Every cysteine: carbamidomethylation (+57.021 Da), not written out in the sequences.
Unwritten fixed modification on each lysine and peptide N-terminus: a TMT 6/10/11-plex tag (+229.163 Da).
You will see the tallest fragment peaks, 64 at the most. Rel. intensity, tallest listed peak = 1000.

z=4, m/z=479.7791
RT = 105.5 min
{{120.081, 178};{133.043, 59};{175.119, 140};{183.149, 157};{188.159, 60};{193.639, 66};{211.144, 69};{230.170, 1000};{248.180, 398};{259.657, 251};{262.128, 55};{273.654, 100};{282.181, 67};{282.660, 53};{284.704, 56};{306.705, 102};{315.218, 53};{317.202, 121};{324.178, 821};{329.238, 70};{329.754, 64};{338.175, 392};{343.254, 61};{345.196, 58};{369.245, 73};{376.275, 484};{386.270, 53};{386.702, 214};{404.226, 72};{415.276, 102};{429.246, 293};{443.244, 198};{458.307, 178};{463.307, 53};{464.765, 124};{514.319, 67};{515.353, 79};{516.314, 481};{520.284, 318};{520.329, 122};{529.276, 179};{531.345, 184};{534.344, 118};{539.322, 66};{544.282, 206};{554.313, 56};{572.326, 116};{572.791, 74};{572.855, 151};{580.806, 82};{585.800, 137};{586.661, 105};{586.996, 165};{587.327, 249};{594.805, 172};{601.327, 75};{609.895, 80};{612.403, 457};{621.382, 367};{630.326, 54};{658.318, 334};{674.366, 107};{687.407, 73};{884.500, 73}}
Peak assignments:
immonium C(cam)	133.043
b1++	193.639
intact tag	230.170
b2++	273.654
internal PIA	282.181
y3-NH3++	306.705
y3++	315.218
b3++	338.175
y1	376.275
b1	386.270
b4++	386.702
y5++	415.276
b5++	443.244
y2-NH3	515.353
y7++	516.314
b2-NH3	529.276
b7++	544.282
y8++	572.855
b8-H2O++	585.800
b8++	594.805
y3-NH3	612.403
y9++	621.382
b3-NH3	658.318
Peptide candidates: {"RCEPIAMTVPRK": "99%"}
Modifications: only the fixed ones
Calculated monoisotopic mass: 1915.0901 Da
Precursor error: -1.5 ppm
Intensity explained: 49%
Backbone bonds with an ion: 9 of 11
Taxon: Homo sapiens

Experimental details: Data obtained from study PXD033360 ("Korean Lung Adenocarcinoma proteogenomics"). The sample material stems from Homo sapiens. Sample details: material: lung tissue; clinical group: never-smoker lung adenocarcinoma without EGFR or ALK alteration; extract: tryptic peptides, high-pH reversed-phase fraction, global proteome; fraction: 7. The enzyme used for digestion was trypsin. The instrument was Q Exactive, and the fragmentation method was HCD.